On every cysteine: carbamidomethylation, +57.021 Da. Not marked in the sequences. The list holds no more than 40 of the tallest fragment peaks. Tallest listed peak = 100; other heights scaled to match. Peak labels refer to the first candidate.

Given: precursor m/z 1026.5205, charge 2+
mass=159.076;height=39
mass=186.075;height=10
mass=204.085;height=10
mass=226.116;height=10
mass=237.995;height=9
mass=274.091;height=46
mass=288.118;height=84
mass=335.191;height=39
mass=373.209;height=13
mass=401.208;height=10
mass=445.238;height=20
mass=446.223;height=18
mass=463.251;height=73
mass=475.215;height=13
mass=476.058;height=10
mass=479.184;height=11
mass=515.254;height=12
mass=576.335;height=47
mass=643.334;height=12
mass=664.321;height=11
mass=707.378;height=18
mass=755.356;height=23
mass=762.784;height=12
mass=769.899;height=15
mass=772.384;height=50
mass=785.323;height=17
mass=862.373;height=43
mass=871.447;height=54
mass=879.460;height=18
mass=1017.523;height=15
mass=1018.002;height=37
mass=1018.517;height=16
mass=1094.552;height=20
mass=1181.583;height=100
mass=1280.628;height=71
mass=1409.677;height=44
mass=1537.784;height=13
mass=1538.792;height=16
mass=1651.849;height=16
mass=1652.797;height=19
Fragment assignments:
  335.191 y3
  463.251 y4
  576.335 y5
  707.378 y6
  879.460 y8
  1094.552 y10
  1181.583 y11
  1280.628 y12
  1409.677 y13
  1537.784 y14
  1651.849 y15
  159.076 b2
  288.118 b3
  401.208 b4
  515.254 b5
  643.334 b6
  772.384 b7
  871.447 b8
  445.238 y4-H2O
  446.223 y4-NH3
  755.356 b7-NH3
  664.321 b13-H2O++
  373.209 a4
  1017.523 precursor-H2O++
  1018.002 precursor-NH3++
  1538.792 y14 isotope
Top hit: SAELNKEVSTNTAMIQTSK
Confidence in the match: 99%
Formula: C84H146N24O33S | Monoisotopic mass: 2051.0205 Da | Mass error: +2.9 ppm | Explained intensity: 78% | Backbone bonds with an ion: 13 of 18 | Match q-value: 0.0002 | Protein's organism: Homo sapiens | Precursor neutral mass: 2051.026 Da

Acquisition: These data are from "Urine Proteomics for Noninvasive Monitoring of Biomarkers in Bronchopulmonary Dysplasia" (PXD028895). Taxon: Homo sapiens. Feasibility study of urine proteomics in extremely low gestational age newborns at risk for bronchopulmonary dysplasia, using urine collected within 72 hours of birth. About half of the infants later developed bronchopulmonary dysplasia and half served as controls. The sample: material: urine; time: within 72 hours of birth; extract: MStern Blotting tryptic digest. The protease here was trypsin. MS/MS on Q Exactive, fragmentation by HCD.